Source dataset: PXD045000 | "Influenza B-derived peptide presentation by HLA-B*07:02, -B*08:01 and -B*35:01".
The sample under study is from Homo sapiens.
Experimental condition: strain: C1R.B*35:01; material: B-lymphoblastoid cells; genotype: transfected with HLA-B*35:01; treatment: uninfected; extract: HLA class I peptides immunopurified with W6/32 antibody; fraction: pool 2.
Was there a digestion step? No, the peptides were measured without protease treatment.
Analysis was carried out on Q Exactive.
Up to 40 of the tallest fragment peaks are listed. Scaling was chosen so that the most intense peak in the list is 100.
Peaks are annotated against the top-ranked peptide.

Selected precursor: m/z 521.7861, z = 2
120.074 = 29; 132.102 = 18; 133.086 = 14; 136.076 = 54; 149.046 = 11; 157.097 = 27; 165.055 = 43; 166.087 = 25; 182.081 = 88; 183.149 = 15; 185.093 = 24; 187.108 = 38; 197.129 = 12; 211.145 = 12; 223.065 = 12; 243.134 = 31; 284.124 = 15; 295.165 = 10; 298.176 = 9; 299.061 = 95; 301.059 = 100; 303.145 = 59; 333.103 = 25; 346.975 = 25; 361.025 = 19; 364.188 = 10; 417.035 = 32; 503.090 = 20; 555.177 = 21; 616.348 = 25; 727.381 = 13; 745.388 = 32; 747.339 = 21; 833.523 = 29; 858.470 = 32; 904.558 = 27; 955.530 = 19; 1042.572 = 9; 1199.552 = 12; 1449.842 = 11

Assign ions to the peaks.
166.09: y(1) +F, 303.15: y(2) +H, 616.35: y(5) +SLI, 745.39: y(6) +E, 858.47: y(7) +L, 955.53: y(8) +P, 185.09: b(2) +SP, 298.18: b(3) +L, 727.38: y(6)-H2O, 364.19: y(6)-H2O 2+, 157.10: a(2)

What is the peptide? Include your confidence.
SPLESLIHF
Estimated confidence: secure, 99%

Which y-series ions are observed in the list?
y1, y2, y5, y6, y7 and y8.

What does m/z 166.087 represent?
At m/z 166.087: y(1), corresponding to the last residue (F), charge 1+.

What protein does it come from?
C2 domain-containing protein 3 (C2CD3, Q4AC94), residues 1763 to 1771.